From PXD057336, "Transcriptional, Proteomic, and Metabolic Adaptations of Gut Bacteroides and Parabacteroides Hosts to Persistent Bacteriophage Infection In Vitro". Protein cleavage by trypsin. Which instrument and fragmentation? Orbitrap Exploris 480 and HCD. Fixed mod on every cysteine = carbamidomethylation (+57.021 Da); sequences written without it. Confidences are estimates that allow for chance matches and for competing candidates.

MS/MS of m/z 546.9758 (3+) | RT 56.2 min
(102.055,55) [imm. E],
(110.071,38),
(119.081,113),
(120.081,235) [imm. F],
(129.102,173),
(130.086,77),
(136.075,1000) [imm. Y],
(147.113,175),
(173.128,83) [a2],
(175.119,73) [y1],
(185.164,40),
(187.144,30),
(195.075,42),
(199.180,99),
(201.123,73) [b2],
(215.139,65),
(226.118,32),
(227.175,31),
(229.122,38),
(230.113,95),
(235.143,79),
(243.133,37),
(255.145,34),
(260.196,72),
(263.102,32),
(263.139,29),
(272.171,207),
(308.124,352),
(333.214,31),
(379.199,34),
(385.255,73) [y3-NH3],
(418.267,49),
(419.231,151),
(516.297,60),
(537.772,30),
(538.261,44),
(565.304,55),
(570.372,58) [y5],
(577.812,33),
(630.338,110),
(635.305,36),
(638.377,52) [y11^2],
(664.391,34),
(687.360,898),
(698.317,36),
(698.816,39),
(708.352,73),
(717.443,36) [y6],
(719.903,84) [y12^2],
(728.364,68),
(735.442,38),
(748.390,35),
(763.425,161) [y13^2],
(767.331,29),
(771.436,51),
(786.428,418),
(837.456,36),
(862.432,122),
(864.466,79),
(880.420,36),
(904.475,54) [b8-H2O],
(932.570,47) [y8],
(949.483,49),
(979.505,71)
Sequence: ISYTEISKFPAVKR (confidence 0.99)
PTMs: none; Intensity explained: 31%; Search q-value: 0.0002; Source protein: Phenylalanine--tRNA ligase beta subunit (pheT, A0A6N2S8Z9); Protein positions: 721-734; Organism: Bacteroides intestinalis; Observed mass: 1637.906 Da; Residues whose order the peaks leave open: T4-I6, S7-K8, P10-K13
Looks chimeric with: SGYVGNMIPR/2 at m/z 547.28, with y2 272.17, b3 308.12, y4 516.30, y5 630.34, y6 687.36, y7 786.43